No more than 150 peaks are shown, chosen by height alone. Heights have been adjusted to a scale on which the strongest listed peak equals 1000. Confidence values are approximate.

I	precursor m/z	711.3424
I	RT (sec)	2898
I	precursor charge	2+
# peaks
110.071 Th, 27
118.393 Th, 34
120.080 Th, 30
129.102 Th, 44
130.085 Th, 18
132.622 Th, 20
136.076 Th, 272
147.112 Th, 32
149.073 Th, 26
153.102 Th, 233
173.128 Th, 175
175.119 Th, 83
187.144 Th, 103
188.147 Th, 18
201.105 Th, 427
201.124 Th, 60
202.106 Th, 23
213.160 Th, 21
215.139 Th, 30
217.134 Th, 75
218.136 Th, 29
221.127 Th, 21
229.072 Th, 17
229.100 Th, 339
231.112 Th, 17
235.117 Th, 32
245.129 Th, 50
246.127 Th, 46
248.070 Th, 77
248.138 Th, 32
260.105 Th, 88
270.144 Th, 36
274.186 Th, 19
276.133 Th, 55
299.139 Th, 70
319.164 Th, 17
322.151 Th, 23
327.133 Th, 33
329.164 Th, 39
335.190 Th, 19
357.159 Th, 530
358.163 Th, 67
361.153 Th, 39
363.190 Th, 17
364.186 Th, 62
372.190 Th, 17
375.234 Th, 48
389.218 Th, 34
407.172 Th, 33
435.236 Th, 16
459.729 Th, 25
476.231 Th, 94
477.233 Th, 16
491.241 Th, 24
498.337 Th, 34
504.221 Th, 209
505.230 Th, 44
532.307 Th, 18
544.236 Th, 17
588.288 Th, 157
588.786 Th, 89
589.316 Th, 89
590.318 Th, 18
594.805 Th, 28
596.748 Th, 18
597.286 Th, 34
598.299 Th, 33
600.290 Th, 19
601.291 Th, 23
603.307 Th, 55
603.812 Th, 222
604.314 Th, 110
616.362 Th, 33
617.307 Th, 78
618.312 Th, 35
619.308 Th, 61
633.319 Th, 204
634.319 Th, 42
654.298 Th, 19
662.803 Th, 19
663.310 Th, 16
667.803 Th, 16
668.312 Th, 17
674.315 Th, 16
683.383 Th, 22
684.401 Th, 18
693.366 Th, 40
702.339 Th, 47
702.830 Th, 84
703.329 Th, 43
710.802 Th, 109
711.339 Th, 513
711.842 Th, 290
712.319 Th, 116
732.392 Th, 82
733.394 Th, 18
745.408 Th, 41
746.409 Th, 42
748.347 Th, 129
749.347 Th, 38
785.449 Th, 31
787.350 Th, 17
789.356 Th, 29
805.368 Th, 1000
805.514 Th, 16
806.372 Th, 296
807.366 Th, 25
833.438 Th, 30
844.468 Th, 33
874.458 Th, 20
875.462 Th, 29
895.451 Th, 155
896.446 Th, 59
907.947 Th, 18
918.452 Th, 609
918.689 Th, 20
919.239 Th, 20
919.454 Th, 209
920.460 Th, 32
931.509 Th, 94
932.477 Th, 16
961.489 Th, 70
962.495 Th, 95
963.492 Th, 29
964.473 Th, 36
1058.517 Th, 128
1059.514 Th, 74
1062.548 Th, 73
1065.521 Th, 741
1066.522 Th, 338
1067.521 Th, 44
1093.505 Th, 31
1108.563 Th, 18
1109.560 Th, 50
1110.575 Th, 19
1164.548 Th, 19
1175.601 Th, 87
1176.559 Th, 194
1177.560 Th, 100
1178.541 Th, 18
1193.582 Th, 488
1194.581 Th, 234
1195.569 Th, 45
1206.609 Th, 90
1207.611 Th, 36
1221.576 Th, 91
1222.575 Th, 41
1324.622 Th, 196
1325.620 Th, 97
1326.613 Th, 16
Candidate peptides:
  PMQFLGDEETVR - 99%
Mods: none
Formula: C61H96N16O21S
Calculated monoisotopic mass: 1420.6657 Da
Precursor error: +3.2 ppm
Bond coverage: 10 of 11
Source protein: Phosphoglycerate mutase 1 (Pgam1, Q9DBJ1)
Organism: Mus musculus
Neutral mass: 1420.670 Da
Order taken from the database: none
Assignments: immonium F = 120.080; internal-TV-CO = 173.128; y1 = 175.119; a2 = 201.105; internal-TV = 201.124; a2 M+1 = 202.106; b2 = 229.100; internal-QF-CO = 248.138; internal-MQ = 260.105; y2 = 274.186; internal-QF = 276.133; a3 = 329.164; b3 = 357.159; b3 M+1 = 358.163; y3 = 375.234; internal-QFL = 389.218; internal-MQF = 407.172; y8 2+ = 459.729; a4 = 476.231; a4 M+1 = 477.233; b4 = 504.221; y10-H2O 2+ = 588.288; y10-H2O 2+ M+1 = 588.786; a5 = 589.316; a5 M+1 = 590.318; y10 2+ = 597.286; b5-NH3 = 600.290; b5 = 617.307; b5 M+1 = 618.312; y5 = 633.319; y5 M+1 = 634.319; y11-NH3 2+ = 654.298; prec-H2O 2+ = 702.339; prec-NH3 2+ = 702.830; prec-NH3 2+ M+1 = 703.329; prec 2+ = 711.339; prec 2+ M+1 = 711.842; y6 = 748.347; y6 M+1 = 749.347; y7-H2O = 787.350; b7 = 789.356; y7 = 805.368; y7 M+1 = 806.372; y8 = 918.452; y8 M+1 = 919.454; y8 M+2 = 920.460; y9 = 1065.521; y9 M+1 = 1066.522; y9 M+2 = 1067.521; y10-NH3 = 1176.559; y10-NH3 M+1 = 1177.560; y10 = 1193.582; y10 M+1 = 1194.581; y11 = 1324.622; y11 M+1 = 1325.620; y11 M+2 = 1326.613

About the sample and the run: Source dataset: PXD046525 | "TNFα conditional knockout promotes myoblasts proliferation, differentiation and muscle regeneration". Sample species: Mus musculus. Recorded for this sample: material: primary myoblasts; genotype: floxed control (Tnf flox); time: 2 days differentiation; extract: cytoplasmic protein fraction. Cleavage enzyme: trypsin. Instrument used: Orbitrap Exploris 480. Fragmentation used: HCD.